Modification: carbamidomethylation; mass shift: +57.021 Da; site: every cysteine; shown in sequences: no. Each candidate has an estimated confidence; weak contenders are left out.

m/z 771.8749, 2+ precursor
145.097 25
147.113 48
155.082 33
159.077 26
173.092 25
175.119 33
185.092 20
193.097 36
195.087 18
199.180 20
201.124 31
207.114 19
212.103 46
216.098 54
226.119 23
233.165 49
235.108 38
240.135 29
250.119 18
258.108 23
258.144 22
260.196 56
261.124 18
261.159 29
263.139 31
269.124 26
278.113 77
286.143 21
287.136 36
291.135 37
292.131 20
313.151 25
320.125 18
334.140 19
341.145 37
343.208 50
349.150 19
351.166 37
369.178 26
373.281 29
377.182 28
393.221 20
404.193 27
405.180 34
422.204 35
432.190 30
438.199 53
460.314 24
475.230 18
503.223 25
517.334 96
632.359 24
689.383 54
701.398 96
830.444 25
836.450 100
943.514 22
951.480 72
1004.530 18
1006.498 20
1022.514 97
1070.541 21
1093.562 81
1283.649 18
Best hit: ATGGYAADFGDGSLLK - 0.99
PTMs: none | Chemical formula: C68H103N17O24 | Theoretical neutral mass: 1541.7362 Da | Backbone bonds with an ion: 12 of 15 | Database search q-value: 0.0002 | Protein match: fumarate reductase (NADH) (MMYC01_206664, A0A175VVK1) | Taxon: Madurella mycetomatis | Termini: one end was not made by the enzyme | Order not fixed by the main ion series: A1-T2, Y5-A6
Identified fragments:
145.097 25 a2
147.113 48 y1
155.082 33 b2-H2O
159.077 26 int. TG
173.092 25 b2
175.119 33 unassigned
185.092 20 unassigned
193.097 36 unassigned
195.087 18 unassigned
199.180 20 unassigned
201.124 31 int. SL
207.114 19 int. YA-CO
212.103 46 b3-H2O
216.098 54 int. TGG
226.119 23 unassigned
233.165 49 unassigned
235.108 38 int. YA
240.135 29 int. GSL-H2O
250.119 18 unassigned
258.108 23 int. AAD
258.144 22 int. GSL
260.196 56 y2
261.124 18 unassigned
261.159 29 unassigned
263.139 31 unassigned
269.124 26 b4-H2O
278.113 77 int. GGY
286.143 21 unassigned
287.136 36 b4
291.135 37 unassigned
292.131 20 int. GYA
313.151 25 unassigned
320.125 18 int. DFG
334.140 19 int. ADF
341.145 37 unassigned
343.208 50 unassigned
349.150 19 int. GGYA
351.166 37 unassigned
369.178 26 unassigned
373.281 29 y3
377.182 28 unassigned
393.221 20 unassigned
404.193 27 unassigned
405.180 34 unassigned
422.204 35 unassigned
432.190 30 b5-H2O
438.199 53 unassigned
460.314 24 y4
475.230 18 unassigned
503.223 25 b6-H2O
517.334 96 y5
632.359 24 y6
689.383 54 y7
701.398 96 unassigned
830.444 25 unassigned
836.450 100 y8
943.514 22 unassigned
951.480 72 y9
1004.530 18 unassigned
1006.498 20 unassigned
1022.514 97 y10
1070.541 21 unassigned
1093.562 81 unassigned
1283.649 18 unassigned

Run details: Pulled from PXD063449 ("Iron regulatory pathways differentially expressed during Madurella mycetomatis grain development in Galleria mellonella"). Derived from Madurella mycetomatis. Experimental condition: strain: MM55; material: mycelia; treatment: iron limitation; time: 7 days; medium: iron-deplete yeast nitrogen base with glucose and glutamine, pH 6.5; extract: SDS lysate, FASP tryptic digest. Cleaved with trypsin. Instrument: Q Exactive, HCD.